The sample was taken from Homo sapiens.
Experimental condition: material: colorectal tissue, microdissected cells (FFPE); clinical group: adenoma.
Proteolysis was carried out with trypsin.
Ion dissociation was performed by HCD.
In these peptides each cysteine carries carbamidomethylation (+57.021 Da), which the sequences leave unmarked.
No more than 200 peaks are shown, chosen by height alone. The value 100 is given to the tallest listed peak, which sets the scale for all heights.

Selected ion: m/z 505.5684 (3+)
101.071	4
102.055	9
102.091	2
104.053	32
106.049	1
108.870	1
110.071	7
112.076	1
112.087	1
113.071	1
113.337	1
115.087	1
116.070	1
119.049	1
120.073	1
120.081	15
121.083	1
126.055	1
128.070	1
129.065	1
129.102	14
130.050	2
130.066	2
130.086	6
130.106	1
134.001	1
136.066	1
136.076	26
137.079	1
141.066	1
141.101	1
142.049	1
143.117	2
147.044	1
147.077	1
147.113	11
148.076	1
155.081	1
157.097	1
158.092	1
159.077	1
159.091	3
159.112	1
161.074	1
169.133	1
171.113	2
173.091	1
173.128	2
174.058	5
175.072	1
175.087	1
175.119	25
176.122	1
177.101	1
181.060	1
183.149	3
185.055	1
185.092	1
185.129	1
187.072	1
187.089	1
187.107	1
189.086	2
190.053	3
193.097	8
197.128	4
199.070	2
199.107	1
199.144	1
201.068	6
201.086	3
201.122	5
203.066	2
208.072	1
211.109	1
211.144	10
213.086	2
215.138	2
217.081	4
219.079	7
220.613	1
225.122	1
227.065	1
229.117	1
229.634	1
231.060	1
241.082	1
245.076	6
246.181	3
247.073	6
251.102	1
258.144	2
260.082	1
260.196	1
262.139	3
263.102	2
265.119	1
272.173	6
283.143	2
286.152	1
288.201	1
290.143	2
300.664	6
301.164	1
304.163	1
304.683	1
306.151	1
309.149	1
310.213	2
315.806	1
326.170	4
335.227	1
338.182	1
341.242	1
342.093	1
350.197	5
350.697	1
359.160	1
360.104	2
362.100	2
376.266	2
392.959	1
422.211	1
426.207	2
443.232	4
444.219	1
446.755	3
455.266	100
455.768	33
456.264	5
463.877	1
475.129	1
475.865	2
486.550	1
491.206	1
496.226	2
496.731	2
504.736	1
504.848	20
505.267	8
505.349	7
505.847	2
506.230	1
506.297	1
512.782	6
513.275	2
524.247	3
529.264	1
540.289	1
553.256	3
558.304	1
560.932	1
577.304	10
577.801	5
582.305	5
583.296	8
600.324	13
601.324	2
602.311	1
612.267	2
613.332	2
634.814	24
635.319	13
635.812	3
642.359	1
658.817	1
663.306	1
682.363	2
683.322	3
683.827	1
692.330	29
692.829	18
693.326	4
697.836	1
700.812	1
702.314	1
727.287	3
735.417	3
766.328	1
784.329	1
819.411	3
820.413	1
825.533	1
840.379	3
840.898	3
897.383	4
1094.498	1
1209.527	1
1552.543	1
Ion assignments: 175.119 is y1 +R; 290.143 is y2 +D; 600.324 is y5 +PGR; 300.664 is y5++; 350.197 is y6++ +V; 455.266 is y8++ +PL; 512.782 is y9++ +D; 577.304 is y10++ +E; 634.814 is y11++ +D; 692.330 is y12++ +D; 247.073 is b2 +MD; 362.100 is b3 +D; 158.092 is y1-NH3; 582.305 is y5-H2O; 583.296 is y5-NH3; 682.363 is y6-NH3; 446.755 is y8-NH3++; 683.322 is y12-H2O++; 219.079 is a2; 155.081 is int. PG; 169.133 is int. VP-CO; 183.149 is int. PL-CO; 185.092 is int. DP-CO; 197.128 is int. VP; 203.066 is int. DD-CO; 211.144 is int. PL; 213.086 is int. DP; 217.081 is int. DE-CO; 227.065 is int. DE-H2O; 231.060 is int. DD; 245.076 is int. DE; 310.213 is int. PLV; 326.170 is int. DPL; 342.093 is int. DDE-H2O; 360.104 is int. DDE; 426.207 is int. PGRD; 475.129 is int. DDED; 102.055 is E immonium; 104.053 is M immonium; 112.087 is R-NH3 immonium; 176.122 is y1 isotope; 301.164 is y5++ isotope; 350.697 is y6++ isotope; 455.768 is y8++ isotope; 577.801 is y10++ isotope; 601.324 is y5 isotope; 635.319 is y11++ isotope; 683.827 is y12-H2O++ isotope; 692.829 is y12++ isotope; 693.326 is y12++ 2nd isotope
Likeliest peptide: MDDEDPLVPGRDR (confident, 99%)
Chemical formula: C61H99N19O24S
Calculated mass: 1513.6831 Da
Precursor mass error: +0.2 ppm
Source protein: Non-receptor tyrosine-protein kinase TYK2 (TYK2, P29597)
Protein positions: 621-633
Species: Homo sapiens
Residues the ladder does not order: P6-L7, P9-R11